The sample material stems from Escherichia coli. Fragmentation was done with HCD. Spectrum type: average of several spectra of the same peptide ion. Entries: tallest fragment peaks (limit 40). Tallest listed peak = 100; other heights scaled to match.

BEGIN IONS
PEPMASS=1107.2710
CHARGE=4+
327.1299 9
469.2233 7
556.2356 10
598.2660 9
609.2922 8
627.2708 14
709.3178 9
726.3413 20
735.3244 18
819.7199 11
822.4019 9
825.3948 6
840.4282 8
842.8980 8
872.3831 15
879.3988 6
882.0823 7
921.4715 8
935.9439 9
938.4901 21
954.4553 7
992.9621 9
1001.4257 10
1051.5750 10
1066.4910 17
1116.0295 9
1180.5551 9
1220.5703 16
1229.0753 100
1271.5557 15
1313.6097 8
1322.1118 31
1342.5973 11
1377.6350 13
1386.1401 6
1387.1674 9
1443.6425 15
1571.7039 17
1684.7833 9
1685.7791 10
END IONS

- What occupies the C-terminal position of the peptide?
  Arginine, i.e. R.

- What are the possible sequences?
  VLPDNTQAVIDESSWQWPEVFNWLQTAGNVEHHEMYR (confidence 0.99)

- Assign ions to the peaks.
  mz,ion
469.2233,y(3)
598.2660,y(4)
735.3244,y(5)
872.3831,y(6)
1001.4257,y(7)
1271.5557,y(10)
1342.5973,y(11)
1443.6425,y(12)
1571.7039,y(13)
1684.7833,y(14)
842.8980,y(14)²⁺
935.9439,y(15)²⁺
992.9621,y(16)²⁺
1066.4910,y(17)²⁺
1116.0295,y(18)²⁺
1180.5551,y(19)²⁺
1229.0753,y(20)²⁺
819.7199,y(20)³⁺
1322.1118,y(21)²⁺
1386.1401,y(22)²⁺
938.4901,b(9)
1051.5750,b(10)
1220.5703,y(20)-NH3²⁺
1313.6097,y(21)-NH3²⁺
1377.6350,y(22)-NH3²⁺
822.4019,b(8)-NH3
921.4715,b(9)-NH3
327.1299,PDN internal
556.2356,PDNTQ internal
627.2708,PDNTQA internal
1685.7791,y(14) isotope

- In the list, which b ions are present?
  b9 and b10.

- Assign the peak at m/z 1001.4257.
  Ion: y(7). m/z: 1001.4257. Corresponds to the last 7 residues (EHHEMYR), charge 1+.

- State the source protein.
  Phosphoribosylformylglycinamidine cyclo-ligase (purM, P08178), residues 260 to 296.

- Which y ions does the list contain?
  y3, y4, y5, y6, y7, y10, y11, y12, y13, y14, y15, y16, y17, y18, y19, y20, y21 and y22.